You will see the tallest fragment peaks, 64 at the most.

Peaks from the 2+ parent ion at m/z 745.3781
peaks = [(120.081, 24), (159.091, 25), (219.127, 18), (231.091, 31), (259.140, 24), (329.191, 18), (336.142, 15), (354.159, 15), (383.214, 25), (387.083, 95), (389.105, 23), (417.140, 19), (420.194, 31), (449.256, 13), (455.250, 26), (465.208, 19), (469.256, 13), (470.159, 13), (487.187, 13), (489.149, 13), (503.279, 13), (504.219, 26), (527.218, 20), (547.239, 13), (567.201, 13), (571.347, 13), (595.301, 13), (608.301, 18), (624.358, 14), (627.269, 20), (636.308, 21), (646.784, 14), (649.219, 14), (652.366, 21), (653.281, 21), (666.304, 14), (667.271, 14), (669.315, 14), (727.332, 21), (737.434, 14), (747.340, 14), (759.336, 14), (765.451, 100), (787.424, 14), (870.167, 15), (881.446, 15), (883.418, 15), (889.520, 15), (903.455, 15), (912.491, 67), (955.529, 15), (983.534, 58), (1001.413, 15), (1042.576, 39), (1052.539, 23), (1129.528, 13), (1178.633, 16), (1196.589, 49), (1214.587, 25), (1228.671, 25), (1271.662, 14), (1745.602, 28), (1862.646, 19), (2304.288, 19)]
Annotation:
  765.451 b7
  912.491 b8
  983.534 b9
  420.194 y4
  383.214 b7 2+
  159.091 immonium W
  120.081 immonium F
  1052.539 b10-H2O
  652.366 b6
  737.434 a7
  624.358 a6
Best match: [-17.0265]-QPSRSIIFASWSAG (90%)
Formula: C68H100N18O20; Calculated monoisotopic mass: 1488.7361 Da; Error: +3.7 ppm; Backbone bonds with an ion: 5 of 13; Measured neutral mass: 1488.742 Da; Order taken from the database: Q1-I6, W11-G14

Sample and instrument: Species of origin: Homo sapiens. Sample details: run type: fraction series; strain: IHW09043; material: HLA-homozygous B lymphoblastoid cells; medium: RPMI with 15% fetal bovine serum and sodium pyruvate; extract: HLA-DQ-bound peptides (SPVL3 antibody affinity eluate); fraction: RP-HPLC fraction 24. The peptides went into the measurement without being digested by a protease. Acquisition was done on TripleTOF 5600.